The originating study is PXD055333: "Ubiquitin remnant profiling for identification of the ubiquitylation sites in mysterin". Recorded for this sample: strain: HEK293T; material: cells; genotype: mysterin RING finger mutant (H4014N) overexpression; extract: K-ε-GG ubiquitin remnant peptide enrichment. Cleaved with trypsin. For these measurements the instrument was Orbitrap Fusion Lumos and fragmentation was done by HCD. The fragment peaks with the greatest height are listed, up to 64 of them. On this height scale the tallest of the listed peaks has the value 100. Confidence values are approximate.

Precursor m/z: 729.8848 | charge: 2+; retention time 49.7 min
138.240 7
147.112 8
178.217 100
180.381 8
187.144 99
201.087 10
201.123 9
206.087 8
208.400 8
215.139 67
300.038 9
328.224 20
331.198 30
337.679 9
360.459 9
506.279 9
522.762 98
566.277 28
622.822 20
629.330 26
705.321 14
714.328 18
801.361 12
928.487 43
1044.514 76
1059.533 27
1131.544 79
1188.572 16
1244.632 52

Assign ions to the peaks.
147.112 -> y1 +K; 331.198 -> y3 +PS; 705.321 -> y6 +NME; 1044.514 -> y8 +PK(gg); 522.762 -> y8(2+); 1131.544 -> y9 +S; 566.277 -> y9(2+); 1244.632 -> y10 +L; 622.822 -> y10(2+); 215.139 -> b2 +TI; 328.224 -> b3 +L; 187.144 -> a2; 201.123 -> LS internal; 714.328 -> PK(gg)NME internal

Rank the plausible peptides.
TILSPK(gg)NMEPSK 99%

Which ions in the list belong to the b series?
b2 and b3.

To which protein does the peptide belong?
High affinity cationic amino acid transporter 1 (SLC7A1, P30825), residues 479 to 490.